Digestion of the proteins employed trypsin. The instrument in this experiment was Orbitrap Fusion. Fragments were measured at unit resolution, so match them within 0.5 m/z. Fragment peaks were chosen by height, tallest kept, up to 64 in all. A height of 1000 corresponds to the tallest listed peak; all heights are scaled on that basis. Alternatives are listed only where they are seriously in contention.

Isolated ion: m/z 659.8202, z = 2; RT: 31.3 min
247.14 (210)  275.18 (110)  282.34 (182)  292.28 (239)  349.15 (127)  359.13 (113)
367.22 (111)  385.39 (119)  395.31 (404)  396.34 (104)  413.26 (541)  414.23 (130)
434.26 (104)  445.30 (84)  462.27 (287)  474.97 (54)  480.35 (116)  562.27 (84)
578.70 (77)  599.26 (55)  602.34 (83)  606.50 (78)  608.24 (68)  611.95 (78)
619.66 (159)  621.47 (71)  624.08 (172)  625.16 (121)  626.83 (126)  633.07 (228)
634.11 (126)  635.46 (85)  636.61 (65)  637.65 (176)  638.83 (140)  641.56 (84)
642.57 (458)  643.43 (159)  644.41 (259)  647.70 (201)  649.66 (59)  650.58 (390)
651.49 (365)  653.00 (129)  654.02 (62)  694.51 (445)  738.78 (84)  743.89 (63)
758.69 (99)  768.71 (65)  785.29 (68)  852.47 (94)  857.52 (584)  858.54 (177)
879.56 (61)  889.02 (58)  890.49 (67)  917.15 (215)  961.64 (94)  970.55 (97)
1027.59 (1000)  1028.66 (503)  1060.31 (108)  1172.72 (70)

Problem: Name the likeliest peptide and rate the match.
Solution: {"YQGLYGFDDLK": 0.99}

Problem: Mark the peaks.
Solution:
y6 694.51
y7 857.52
y8 970.55
y9 1027.59
y10++ 578.70
b2 292.28
b3 349.15
b4 462.27
b10 1172.72
b2-NH3 275.18
b4-NH3 445.30
b5-NH3 608.24
precursor-H2O++ 650.58
y7 iso1 858.54
y9 iso1 1028.66